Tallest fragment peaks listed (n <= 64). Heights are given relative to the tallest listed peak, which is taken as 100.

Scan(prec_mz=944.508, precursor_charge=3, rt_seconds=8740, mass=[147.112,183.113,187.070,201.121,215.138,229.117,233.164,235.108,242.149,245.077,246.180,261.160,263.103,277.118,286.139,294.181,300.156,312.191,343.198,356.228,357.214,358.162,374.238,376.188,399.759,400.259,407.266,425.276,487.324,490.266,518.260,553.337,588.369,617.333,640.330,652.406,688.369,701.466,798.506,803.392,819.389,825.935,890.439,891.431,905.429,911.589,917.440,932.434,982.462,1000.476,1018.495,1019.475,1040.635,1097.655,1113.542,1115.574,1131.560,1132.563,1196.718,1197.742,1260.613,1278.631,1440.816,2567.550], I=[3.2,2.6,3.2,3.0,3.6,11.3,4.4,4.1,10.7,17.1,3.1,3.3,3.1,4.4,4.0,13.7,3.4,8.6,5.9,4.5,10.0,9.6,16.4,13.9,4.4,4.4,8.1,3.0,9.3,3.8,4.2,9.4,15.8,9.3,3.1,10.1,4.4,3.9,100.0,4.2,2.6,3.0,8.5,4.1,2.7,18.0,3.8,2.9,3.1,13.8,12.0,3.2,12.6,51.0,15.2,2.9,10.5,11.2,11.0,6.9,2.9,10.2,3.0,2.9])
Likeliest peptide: AGLFEVADGGTLFLDEVGELPLTIQVK (secure)
Formula: C130H207N29O41 | Calculated monoisotopic mass: 2830.5004 Da | Matched intensity: 88% | Bond coverage: 19 of 26 | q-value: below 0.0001 | Observed mass: 2830.502 Da | Stretches of unproven order: A1-L3, F4-E5, L14-E16, P21-L22
Peak assignments: {"798.506": "y7", "1097.655": "y10", "911.589": "y8", "245.077": "internal DE", "374.238": "y3", "588.369": "y5", "1113.542": "b12-H2O", "376.188": "internal FEV", "1000.476": "b11-H2O", "294.181": "internal PLT-H2O", "1040.635": "y9", "1018.495": "b11", "229.117": "internal EV", "1132.563": "b12 M+1", "1196.718": "y11", "242.149": "b3", "1131.560": "b12", "1278.631": "b13", "652.406": "internal PLTIQV", "357.214": "y3-NH3", "358.162": "internal LDE", "553.337": "internal PLTIQ", "487.324": "y4", "617.333": "b6", "312.191": "internal PLT", "343.198": "internal TIQ", "356.228": "y3-H2O", "688.369": "b7", "400.259": "y7 2+ M+1", "399.759": "y7 2+", "233.164": "internal LF-CO", "277.118": "internal FE", "803.392": "b8", "518.260": "b5", "286.139": "internal VAD", "490.266": "a5", "917.440": "b10", "215.138": "internal TL", "300.156": "internal EVA", "261.160": "internal LF", "147.112": "y1", "187.070": "internal AD", "246.180": "y2", "201.121": "internal EV-CO", "425.276": "internal LPLT", "1260.613": "b13-H2O"}

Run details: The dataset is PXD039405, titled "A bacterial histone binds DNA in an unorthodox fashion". Conditions of this sample: organism: Bdellovibrio bacteriovorus; material: cells; extract: whole cell extract; method: Q Exactive, HCD, 120 min gradient. The protease used was trypsin. The spectra were recorded with HCD fragmentation.